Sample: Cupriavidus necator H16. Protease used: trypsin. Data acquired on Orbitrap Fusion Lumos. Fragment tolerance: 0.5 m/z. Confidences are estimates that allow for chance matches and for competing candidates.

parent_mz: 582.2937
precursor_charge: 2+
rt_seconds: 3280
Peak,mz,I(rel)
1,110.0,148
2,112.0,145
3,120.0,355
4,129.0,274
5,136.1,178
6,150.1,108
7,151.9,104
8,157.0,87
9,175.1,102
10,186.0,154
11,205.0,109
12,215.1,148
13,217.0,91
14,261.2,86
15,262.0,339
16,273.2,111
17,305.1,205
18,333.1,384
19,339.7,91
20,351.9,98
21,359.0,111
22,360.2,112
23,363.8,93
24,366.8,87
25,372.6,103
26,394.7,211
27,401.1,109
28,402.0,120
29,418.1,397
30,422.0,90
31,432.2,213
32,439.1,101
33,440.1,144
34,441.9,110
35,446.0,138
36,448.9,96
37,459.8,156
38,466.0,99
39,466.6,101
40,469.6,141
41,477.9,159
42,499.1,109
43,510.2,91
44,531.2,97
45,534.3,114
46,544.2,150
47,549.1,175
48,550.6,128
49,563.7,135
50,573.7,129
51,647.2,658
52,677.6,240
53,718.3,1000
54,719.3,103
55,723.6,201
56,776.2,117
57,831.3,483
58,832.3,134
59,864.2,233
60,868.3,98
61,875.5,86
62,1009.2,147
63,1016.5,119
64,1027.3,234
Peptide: FGGAIASQAGER
Estimated confidence: 0.99
Formula: C49H78N16O17 | Calculated mass: 1162.5731 Da | Error: -0.2 ppm | Explained intensity: 40% | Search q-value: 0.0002 | Neutral mass: 1162.573 Da
Ion assignments: y(1) at 175.1 | y(4) at 432.2 | y(6) at 647.2 | y(7) at 718.3 | y(8) at 831.3 | y(11) at 1016.5 | b(2) at 205.0 | b(3) at 262.0 | b(4) at 333.1 | y(1)-H2O at 157.0 | b(6)-H2O at 499.1 | a(4) at 305.1 | a(5) at 418.1 | y(7) 13C at 719.3 | y(8) 13C at 832.3